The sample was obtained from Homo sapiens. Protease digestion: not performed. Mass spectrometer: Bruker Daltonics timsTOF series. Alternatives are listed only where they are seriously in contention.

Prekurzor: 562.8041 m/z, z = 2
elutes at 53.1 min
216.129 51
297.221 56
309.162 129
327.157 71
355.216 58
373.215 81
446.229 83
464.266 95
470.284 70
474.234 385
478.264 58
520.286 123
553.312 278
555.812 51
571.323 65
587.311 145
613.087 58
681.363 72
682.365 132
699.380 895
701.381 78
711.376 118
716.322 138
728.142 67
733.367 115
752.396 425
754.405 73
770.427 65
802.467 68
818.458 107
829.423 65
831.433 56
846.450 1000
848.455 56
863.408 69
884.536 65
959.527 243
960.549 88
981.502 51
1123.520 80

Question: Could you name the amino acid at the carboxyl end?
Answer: F, that is, phenylalanine.

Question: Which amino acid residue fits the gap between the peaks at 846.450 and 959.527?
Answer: The spacing comes out at 113.077. That corresponds to leucine or isoleucine (L/I), residue mass 113.084.

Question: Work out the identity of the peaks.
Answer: y6 (752.40); b3 (373.22); b4 (470.28); b5 (571.32); b6 (699.38); b7 (846.45); b8 (959.53); y7-NH3 (848.46); b3-H2O (355.22); b5-H2O (553.31); b6-H2O (681.36); b6-NH3 (682.37); b7-NH3 (829.42); a7 (818.46); internal PTQF (474.23); internal PTQFL (587.31)

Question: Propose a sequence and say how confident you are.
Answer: KMLPTQFLF (almost certain, 99%)

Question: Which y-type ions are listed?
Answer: y6.

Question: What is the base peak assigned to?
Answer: At m/z 846.450 the ion is b7, which denotes the first 7 residues (KMLPTQF), charge 1+.

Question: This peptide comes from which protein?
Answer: Retinoic acid-induced protein 3 (GPRC5A, Q8NFJ5), residues 63 to 71.